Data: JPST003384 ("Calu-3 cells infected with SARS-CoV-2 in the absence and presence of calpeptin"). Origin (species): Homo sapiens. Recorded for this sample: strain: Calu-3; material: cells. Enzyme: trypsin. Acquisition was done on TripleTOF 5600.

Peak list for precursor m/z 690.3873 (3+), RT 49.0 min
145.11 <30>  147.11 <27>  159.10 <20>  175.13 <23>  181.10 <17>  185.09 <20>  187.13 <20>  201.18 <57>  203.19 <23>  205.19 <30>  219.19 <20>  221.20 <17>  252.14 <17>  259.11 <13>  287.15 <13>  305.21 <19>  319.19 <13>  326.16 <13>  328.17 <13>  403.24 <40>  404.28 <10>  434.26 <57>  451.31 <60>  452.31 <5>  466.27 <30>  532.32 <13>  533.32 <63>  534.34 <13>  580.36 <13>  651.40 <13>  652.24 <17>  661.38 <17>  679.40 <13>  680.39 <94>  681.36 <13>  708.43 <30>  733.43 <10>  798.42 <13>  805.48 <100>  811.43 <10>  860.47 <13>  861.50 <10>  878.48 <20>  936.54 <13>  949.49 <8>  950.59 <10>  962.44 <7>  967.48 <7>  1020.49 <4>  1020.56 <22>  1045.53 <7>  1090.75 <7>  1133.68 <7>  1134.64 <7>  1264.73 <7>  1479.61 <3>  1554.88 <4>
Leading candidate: (itraq8)-EVFPTAALMPGAEK(itraq8) (secure)
Molecular formula: C80[13C]14H153N21[15N]2O26S
Theoretical neutral mass: 2068.1488 Da
Error: -4.2 ppm
Share of listed intensity explained: 41%
Bonds covered: 9 of 13
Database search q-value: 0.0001
From protein: Pseudouridine-5'-phosphatase (PUDP, Q08623)
Observed mass: 2068.140 Da
Stretches of unproven order: P4-T5, L8-M9, E13-K14
Fragment annotation:
145.11 <30> [unknown]  147.11 <27> [unknown]  159.10 <20> [unknown]  175.13 <23> [unknown]  181.10 <17> [unknown]  185.09 <20> [unknown]  187.13 <20> [unknown]  201.18 <57> [unknown]  203.19 <23> [unknown]  205.19 <30> [unknown]  219.19 <20> [unknown]  221.20 <17> [unknown]  252.14 <17> [unknown]  259.11 <13> [unknown]  287.15 <13> [unknown]  305.21 <19> [cleaved tag]  319.19 <13> [unknown]  326.16 <13> [unknown]  328.17 <13> [unknown]  403.24 <40> [y5 2+]  404.28 <10> [unknown]  434.26 <57> [b1]  451.31 <60> [unknown]  452.31 <5> [unknown]  466.27 <30> [unknown]  532.32 <13> [unknown]  533.32 <63> [b2]  534.34 <13> [unknown]  580.36 <13> [y2]  651.40 <13> [y3]  652.24 <17> [unknown]  661.38 <17> [unknown]  679.40 <13> [unknown]  680.39 <94> [b3]  681.36 <13> [unknown]  708.43 <30> [y4]  733.43 <10> [unknown]  798.42 <13> [unknown]  805.48 <100> [y5]  811.43 <10> [unknown]  860.47 <13> [b5-H2O]  861.50 <10> [unknown]  878.48 <20> [b5]  936.54 <13> [unknown]  949.49 <8> [unknown]  950.59 <10> [unknown]  962.44 <7> [unknown]  967.48 <7> [unknown]  1020.49 <4> [unknown]  1020.56 <22> [b7]  1045.53 <7> [unknown]  1090.75 <7> [unknown]  1133.68 <7> [unknown]  1134.64 <7> [unknown]  1264.73 <7> [unknown]  1479.61 <3> [unknown]  1554.88 <4> [unknown]